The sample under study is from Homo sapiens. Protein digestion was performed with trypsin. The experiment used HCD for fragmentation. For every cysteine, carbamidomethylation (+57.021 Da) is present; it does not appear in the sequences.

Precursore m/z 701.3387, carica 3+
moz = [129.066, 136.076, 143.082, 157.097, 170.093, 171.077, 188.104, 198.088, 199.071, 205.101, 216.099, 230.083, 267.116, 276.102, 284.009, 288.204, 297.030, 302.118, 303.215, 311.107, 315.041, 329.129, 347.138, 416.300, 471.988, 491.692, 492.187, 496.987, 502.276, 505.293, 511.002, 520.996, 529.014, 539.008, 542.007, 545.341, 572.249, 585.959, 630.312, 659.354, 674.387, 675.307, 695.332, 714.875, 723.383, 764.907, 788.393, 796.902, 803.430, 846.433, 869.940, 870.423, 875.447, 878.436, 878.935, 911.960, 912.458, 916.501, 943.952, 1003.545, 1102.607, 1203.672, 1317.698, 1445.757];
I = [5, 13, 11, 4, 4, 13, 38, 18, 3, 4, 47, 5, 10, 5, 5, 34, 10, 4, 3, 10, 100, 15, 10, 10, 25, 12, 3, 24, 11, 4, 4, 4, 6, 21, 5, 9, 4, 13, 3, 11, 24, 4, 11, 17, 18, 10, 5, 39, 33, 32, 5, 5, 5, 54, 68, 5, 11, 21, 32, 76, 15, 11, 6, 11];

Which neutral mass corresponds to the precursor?
It comes to 2100.994 Da, via (m/z − 1.00728) × 3.

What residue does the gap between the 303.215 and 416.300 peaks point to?
That is a gap of 113.085, so it matches leucine or isoleucine (L/I) (residue mass 113.084).

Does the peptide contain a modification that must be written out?
Yep: oxidation on M5.

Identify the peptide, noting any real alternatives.
NTMYM[Oxidation]QNTVSLEEELRK
ID confidence: confident
Other possibilities: none

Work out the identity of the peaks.
- y2, 303.22
- y3, 416.30
- y4, 545.34
- y5, 674.39
- y6, 803.43
- y7, 916.50
- y8, 1003.55
- y8²⁺, 502.28
- y9, 1102.61
- y10, 1203.67
- y11, 1317.70
- y11²⁺, 659.35
- y12, 1445.76
- y12²⁺, 723.38
- y13²⁺, 796.90
- y14²⁺, 878.44
- y14³⁺, 585.96
- y15²⁺, 943.95
- b2, 216.10
- b3, 347.14
- y12-NH3²⁺, 714.88
- y13-CH4SO²⁺, 764.91
- y13-NH3²⁺, 788.39
- y14-CH4SO²⁺, 846.43
- y15-CH4SO²⁺, 911.96
- b2-H2O, 198.09
- b2-NH3, 199.07
- b3-H2O, 329.13
- b4-H2O, 492.19
- a2, 188.10
- precursor-H2O³⁺, 695.33
- int M[Oxidation]Q, 276.10
- int YM[Oxidation], 311.11
- Y immonium, 136.08
- y14²⁺ isotope, 878.94
- y15-CH4SO²⁺ isotope, 912.46